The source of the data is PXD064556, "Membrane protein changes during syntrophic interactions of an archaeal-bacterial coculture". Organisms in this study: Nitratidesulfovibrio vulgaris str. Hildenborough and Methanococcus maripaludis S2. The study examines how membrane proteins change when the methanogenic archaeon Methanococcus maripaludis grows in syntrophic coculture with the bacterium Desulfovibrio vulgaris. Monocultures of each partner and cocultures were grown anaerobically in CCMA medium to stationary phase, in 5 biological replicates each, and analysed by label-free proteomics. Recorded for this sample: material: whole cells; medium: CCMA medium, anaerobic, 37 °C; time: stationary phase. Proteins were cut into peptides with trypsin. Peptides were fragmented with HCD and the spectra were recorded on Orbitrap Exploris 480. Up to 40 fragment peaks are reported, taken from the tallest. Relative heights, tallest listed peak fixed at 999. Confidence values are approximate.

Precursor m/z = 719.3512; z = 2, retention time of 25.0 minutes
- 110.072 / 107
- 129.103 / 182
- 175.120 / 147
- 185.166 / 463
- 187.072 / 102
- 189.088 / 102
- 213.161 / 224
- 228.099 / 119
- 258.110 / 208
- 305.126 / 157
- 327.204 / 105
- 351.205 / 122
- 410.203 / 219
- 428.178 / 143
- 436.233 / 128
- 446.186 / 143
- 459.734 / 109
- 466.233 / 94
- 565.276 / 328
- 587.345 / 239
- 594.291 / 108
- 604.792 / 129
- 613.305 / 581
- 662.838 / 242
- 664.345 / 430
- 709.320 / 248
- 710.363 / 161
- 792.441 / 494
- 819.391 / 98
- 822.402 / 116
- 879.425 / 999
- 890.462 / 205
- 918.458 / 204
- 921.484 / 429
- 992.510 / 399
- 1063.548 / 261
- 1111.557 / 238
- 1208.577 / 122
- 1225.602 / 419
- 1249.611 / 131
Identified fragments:
351.205 y3
466.233 y4
594.291 y5
709.320 y6
822.402 y7
879.425 y8
992.510 y9
1063.548 y10
1249.611 y12
189.088 b2
446.186 b5
129.103 y1-H2O
228.099 b3-H2O
428.178 b5-H2O
258.110 GEA internal
Assignment: STGEAIGIDQDFGK [very strong, 99%]
Modifications: none
Formula: C61H96N16O24
Calculated monoisotopic mass: 1436.6783 Da
Error: +6.6 ppm
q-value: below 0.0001
Source protein: Carbamoyl phosphate synthase large chain (carB, Q6LYH8)
Location: 921-934
Species: Methanococcus maripaludis
Observed mass: 1436.688 Da
Order not fixed by the main ion series: S1-T2, G3-E4, F12-K14